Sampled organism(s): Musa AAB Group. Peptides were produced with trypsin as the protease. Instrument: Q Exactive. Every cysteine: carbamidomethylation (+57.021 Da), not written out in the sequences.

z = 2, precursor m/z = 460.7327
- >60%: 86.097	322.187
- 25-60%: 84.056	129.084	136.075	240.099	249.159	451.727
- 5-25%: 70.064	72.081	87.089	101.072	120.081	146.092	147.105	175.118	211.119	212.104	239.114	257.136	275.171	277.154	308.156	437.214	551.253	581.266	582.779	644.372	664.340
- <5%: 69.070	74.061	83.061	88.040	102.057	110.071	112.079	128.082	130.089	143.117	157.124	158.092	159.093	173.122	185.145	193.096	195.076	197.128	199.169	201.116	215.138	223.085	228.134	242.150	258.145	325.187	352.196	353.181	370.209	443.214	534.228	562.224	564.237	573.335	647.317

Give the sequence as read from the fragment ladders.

The precursor appears at m/z 460.7327 with charge 2+; its neutral mass is 919.451 Da.

y series read C-terminus first; origin at water plus a proton (19.018):
y1 175.118: +156.100 = R
y2 322.187: +147.069 = F
y3 437.214: +115.027 = D
y4 551.253: +114.039 = N
y5 664.340: +113.087 = L/I
Step from the final y ion to the whole peptide (MH+): 256.12 = a mass that would fit Q + Q

Combined: <256.12>LNDFR. These steps give only the mass of each gap. Mass does not tell L from I, so L stands for either.

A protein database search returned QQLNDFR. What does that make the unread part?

QQ weighs 256.117, for the gap of 256.12.
Total: 919.451 Da calculated, 919.451 Da from the precursor.

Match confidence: 0.99
What each peak is:
86.097  imm L/I
88.040  imm D
101.072  a1+
120.081  imm F
158.092  y1-NH3+
175.118  y1+
228.134  internal-LN
239.114  b2-H2O+
240.099  b2-NH3+
242.150  internal-QL
322.187  y2+
352.196  b3-H2O+
353.181  b3-NH3+
370.209  b3+
437.214  y3+
451.727  parent-H2O++
534.228  y4-NH3+
551.253  y4+
581.266  b5-H2O+
647.317  y5-NH3+
664.340  y5+